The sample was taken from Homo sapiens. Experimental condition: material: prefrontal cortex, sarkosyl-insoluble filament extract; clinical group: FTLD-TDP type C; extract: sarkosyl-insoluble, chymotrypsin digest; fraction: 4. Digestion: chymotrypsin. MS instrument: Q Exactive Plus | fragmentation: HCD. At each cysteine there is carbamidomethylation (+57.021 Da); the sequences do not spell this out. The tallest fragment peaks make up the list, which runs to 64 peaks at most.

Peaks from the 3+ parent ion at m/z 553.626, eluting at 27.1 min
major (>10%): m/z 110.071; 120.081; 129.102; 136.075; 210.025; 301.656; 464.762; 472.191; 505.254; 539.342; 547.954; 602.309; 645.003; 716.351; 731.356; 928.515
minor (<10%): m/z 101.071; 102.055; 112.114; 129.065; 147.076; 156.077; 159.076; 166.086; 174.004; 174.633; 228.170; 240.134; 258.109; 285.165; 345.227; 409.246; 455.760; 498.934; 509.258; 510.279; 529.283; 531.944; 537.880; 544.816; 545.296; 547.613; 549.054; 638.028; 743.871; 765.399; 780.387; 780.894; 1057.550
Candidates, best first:
#1 VKVRDTTQEPCGRL | very likely
Bond coverage: 5 of 13
From protein: Ankyrin-2 (ANK2, Q01484)
Location: 1415-1428
Species: Homo sapiens
Assignments:
101.071 imm(Q)
102.055 imm(E)
228.170 b2
301.656 y5++
345.227 y3
455.760 b8-H2O++
464.762 b8++
505.254 y4
529.283 b9++
547.954 precursor-NH3+++
602.309 y5
716.351 y12++
731.356 y6
928.515 b8
1057.550 b9